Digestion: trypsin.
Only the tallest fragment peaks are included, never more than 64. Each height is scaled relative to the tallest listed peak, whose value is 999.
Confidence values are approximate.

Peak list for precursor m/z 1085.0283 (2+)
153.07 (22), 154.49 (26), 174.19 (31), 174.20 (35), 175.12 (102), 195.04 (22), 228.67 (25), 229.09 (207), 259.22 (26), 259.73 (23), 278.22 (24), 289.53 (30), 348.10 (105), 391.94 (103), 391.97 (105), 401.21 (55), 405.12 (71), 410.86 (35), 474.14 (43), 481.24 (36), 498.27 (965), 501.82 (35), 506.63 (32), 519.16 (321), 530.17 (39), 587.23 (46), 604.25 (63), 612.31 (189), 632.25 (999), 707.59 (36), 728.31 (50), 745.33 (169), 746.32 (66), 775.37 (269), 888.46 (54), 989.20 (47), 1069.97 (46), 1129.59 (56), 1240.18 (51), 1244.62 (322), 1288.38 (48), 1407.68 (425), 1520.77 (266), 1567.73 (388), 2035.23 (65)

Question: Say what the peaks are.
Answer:
175.12: y1
401.21: y3
498.27: y4
612.31: y5
775.37: y6
888.46: y7
1129.59: y9
1244.62: y10
1407.68: y11
1520.77: y12
481.24: y4-NH3
519.16: b5-NH3
632.25: b6-NH3
745.33: b7-NH3
229.09: internal GGN

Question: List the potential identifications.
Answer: C[+57.0215]FGGNIIYDQLLYNPPER
Assignment confidence: secure

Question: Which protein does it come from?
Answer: 1,4-alpha-glucan branching enzyme (A0A3Q0KJC9), residues 152 to 169 (not unique: other genes encoding it, 1).

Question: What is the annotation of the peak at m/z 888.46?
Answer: The ion observed at m/z 888.46 is y7. It represents the last 7 residues (LYNPPER), charge 1+.

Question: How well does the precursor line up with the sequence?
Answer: From the calculated m/z, 1085.0253, an error of +2.8 ppm follows.

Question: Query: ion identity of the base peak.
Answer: m/z 632.25 corresponds to b6-NH3, i.e. the first 6 residues (CFGGNI), charge 1+ after loss of ammonia.